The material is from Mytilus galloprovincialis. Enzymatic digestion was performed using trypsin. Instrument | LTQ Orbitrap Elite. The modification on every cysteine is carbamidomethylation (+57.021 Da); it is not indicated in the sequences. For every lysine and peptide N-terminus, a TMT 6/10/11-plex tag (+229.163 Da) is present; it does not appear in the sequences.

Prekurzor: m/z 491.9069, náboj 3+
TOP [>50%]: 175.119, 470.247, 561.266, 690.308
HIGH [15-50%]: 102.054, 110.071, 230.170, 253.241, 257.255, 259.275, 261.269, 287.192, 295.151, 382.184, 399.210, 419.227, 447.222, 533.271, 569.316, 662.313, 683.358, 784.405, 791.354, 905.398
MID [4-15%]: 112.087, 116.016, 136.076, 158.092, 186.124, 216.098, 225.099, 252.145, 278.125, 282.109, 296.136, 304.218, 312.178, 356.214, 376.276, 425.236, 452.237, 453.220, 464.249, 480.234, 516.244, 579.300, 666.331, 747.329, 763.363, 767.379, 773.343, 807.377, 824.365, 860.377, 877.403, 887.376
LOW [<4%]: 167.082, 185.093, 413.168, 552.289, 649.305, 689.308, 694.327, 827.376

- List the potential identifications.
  {"GCNETNVASHR": "99%"}

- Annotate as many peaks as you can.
  - 175.12: y_1+
- 312.18: y_2+
- 399.21: y_3+
- 470.25: y_4+
- 569.32: y_5+
- 683.36: y_6+
- 784.41: y_7+
- 287.19: b_1+
- 447.22: b_2+
- 561.27: b_3+
- 690.31: b_4+
- 791.35: b_5+
- 905.40: b_6+
- 158.09: y_1-NH3+
- 295.15: y_2-NH3+
- 382.18: y_3-NH3+
- 452.24: y_4-H2O+
- 453.22: y_4-NH3+
- 552.29: y_5-NH3+
- 666.33: y_6-NH3+
- 767.38: y_7-NH3+
- 773.34: b_5-H2O+
- 419.23: a_2+
- 533.27: a_3+
- 662.31: a_4+
- 763.36: a_5+
- 877.40: a_6+
- 216.10: internal TN
- 225.10: internal SH
- 278.13: internal ASH-H2O
- 296.14: internal ASH
- 102.05: imm(E)
- 110.07: imm(H)
- 112.09: imm(R-NH3)
- 230.17: intact tag

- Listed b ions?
  b1, b2, b3, b4, b5 and b6.

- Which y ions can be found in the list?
  y1, y2, y3, y4, y5, y6 and y7.

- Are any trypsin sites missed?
  No, none.

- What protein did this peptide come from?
  Tripartite motif-containing protein 2/3 (MGAL_10B011758, A0A8B6E6E7), residues 215 to 225.